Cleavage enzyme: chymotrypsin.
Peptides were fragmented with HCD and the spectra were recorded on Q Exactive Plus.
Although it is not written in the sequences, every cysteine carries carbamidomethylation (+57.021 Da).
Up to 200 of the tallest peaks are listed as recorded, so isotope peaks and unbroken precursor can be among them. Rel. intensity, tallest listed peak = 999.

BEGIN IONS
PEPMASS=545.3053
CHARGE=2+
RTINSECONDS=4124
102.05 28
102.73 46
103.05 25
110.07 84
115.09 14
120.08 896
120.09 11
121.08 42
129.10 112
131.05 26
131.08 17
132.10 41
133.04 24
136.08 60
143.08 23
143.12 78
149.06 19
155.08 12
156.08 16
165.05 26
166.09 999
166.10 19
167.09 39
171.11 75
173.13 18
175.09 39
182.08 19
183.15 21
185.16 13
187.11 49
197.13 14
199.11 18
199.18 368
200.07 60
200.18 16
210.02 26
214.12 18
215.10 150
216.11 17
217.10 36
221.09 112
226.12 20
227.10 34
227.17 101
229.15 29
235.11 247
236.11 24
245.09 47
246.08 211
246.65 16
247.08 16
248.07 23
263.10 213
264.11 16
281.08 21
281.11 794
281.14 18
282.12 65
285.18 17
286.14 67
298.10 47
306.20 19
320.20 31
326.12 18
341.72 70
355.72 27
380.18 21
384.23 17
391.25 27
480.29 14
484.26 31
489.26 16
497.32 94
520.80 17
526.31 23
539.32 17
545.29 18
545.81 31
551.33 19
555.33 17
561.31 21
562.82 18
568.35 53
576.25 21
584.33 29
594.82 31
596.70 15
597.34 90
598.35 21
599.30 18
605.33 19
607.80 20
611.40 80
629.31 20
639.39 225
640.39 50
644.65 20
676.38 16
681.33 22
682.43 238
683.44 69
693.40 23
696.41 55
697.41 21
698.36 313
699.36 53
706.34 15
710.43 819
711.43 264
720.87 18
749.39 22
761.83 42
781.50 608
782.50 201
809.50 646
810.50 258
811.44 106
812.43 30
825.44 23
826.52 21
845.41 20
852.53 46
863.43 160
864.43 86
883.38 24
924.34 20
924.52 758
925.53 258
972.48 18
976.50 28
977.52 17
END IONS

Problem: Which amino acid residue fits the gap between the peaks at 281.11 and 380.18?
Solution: Gap: 99.07 | Match: valine (V) | Residue mass: 99.07

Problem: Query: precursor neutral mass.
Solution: From (m/z − 1.00728) × 2 we get 1088.596 Da.

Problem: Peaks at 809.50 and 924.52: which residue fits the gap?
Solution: The two peaks differ by 115.02; this matches aspartate (D), residue mass 115.03.

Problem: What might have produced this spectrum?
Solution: LLNRAAAVDF (confident)

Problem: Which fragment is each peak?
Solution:
166.09: y1
281.11: y2
380.18: y3
749.39: y7
863.43: y8
227.17: b2
497.32: b4
568.35: b5
639.39: b6
320.20: b6++
710.43: b7
355.72: b7++
809.50: b8
924.52: b9
263.10: y2-H2O
480.29: b4-NH3
551.33: b5-NH3
693.40: b7-NH3
199.18: a2
611.40: a6
682.43: a7
781.50: a8
115.09: int(AA-CO)
143.08: int(AA)
143.12: int(AV-CO)
171.11: int(AV)
187.11: int(VD-CO)
214.12: int(AAA)
215.10: int(VD)
286.14: int(AVD)
384.23: int(LNR)
120.08: imm(F)
121.08: imm(F) isotope
167.09: y1 isotope
200.18: a2 isotope
216.11: int(VD) isotope
264.11: y2-H2O isotope
282.12: y2 isotope
683.44: a7 isotope
711.43: b7 isotope
782.50: a8 isotope
810.50: b8 isotope
864.43: y8 isotope
925.53: b9 isotope

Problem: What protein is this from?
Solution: Ankyrin-3 (ANK3, Q12955), residues 254 to 263.